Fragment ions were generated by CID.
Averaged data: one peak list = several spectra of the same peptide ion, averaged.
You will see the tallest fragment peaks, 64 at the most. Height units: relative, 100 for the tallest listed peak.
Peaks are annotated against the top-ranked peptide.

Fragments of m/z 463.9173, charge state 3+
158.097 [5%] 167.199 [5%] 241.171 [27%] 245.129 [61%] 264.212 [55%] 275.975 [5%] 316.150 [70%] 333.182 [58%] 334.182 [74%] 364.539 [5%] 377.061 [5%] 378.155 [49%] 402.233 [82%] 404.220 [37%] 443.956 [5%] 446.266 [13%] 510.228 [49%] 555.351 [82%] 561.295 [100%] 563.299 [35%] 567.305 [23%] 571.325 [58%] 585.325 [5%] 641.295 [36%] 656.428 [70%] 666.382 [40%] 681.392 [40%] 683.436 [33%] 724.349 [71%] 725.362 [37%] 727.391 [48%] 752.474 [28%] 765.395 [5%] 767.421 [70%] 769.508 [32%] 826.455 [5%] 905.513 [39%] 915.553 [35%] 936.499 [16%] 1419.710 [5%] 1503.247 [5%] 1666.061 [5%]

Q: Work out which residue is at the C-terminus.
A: R = arginine.

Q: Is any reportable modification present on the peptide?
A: The answer is no.

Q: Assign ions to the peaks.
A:
m/z 333.18: y3
m/z 446.27: y4
m/z 561.30: y5
m/z 724.35: y6
m/z 936.50: y8
m/z 567.31: b6
m/z 666.38: b7
m/z 316.15: y3-NH3
m/z 378.16: internal VYD
m/z 725.36: y6+i

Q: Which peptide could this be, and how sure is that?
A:
  ALDPGLVYDLGTR (confidence 99%)